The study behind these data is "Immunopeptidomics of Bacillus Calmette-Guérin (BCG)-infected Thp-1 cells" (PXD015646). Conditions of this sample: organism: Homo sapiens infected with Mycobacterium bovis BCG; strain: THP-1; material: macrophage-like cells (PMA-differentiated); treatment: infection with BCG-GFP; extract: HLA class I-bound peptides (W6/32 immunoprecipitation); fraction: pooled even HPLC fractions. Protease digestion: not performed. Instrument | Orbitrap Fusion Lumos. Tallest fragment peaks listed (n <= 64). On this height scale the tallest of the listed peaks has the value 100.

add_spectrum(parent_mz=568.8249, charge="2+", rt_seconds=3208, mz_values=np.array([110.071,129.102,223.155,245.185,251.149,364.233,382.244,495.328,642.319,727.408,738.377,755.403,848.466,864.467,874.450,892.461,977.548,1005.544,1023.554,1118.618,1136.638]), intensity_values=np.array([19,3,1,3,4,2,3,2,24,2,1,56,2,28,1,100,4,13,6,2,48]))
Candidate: LGRAEDLHLL, favoured, 80%; or RLQEDLHIL, outside chance, 10%
More than one peptide fits the precursor and some of the fragments.
Measured neutral mass: 1135.635 Da
Peaks accounted for (best match): 245.185 is y2+, 382.244 is y3+, 495.328 is y4+, 1023.554 is y9+, 642.319 is b6+, 755.403 is b7+, 892.461 is b8+, 1005.544 is b9+, 364.233 is y3-H2O+, 738.377 is b7-NH3+, 874.450 is b8-H2O+, 727.408 is a7+, 864.467 is a8+, 977.548 is a9+, 1136.638 is prec+, 223.155 is int(LH-CO), 251.149 is int(LH), 110.071 is immonium H